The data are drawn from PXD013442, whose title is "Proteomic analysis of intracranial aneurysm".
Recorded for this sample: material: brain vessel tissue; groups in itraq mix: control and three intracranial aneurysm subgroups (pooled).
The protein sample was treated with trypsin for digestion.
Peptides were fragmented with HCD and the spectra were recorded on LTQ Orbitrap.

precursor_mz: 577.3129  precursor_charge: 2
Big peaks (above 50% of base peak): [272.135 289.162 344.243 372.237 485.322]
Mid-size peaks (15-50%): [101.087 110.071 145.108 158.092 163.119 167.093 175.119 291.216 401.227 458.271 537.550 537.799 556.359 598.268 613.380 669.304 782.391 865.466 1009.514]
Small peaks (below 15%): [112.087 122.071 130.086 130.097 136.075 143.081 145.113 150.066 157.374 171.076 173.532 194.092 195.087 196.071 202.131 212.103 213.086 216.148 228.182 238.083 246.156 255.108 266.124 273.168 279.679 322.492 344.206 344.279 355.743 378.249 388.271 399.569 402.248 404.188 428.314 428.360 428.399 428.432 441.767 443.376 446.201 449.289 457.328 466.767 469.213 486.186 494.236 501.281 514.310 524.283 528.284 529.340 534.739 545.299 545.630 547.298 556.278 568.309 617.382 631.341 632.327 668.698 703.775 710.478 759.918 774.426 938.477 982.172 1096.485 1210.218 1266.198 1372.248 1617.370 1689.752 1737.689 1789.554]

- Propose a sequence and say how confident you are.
    (itraq4)-AGVLAGHDNR (confidence 0.99)

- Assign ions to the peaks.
  110.07 [H immonium], 112.09 [R-NH3 immonium], 145.11 [whole tag], 158.09 [y1-NH3], 167.09 [internal-GH-CO], 175.12 [y1], 195.09 [internal-GH], 216.15 [b1], 266.12 [internal-AGH], 272.14 [y2-NH3], 273.17 [b2], 289.16 [y2], 344.24 [a3], 372.24 [b3], 404.19 [y3], 457.33 [a4], 485.32 [b4], 556.36 [b5], 568.31 [precursor-H2O²⁺], 598.27 [y5], 613.38 [b6], 669.30 [y6], 782.39 [y7], 865.47 [b8], 938.48 [y9]

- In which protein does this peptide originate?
  Guanine nucleotide-binding protein G(I)/G(S)/G(T) subunit beta-2 (GNB2, P62879), residues 305 to 314 (other genes whose proteins hold it: 2).

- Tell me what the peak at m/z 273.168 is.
  The peak at m/z 273.168 is assigned to b2, which represents the first 2 residues (AG), charge 1+.

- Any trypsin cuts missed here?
  No, none.

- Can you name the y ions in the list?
  y1, y2, y3, y5, y6, y7 and y9.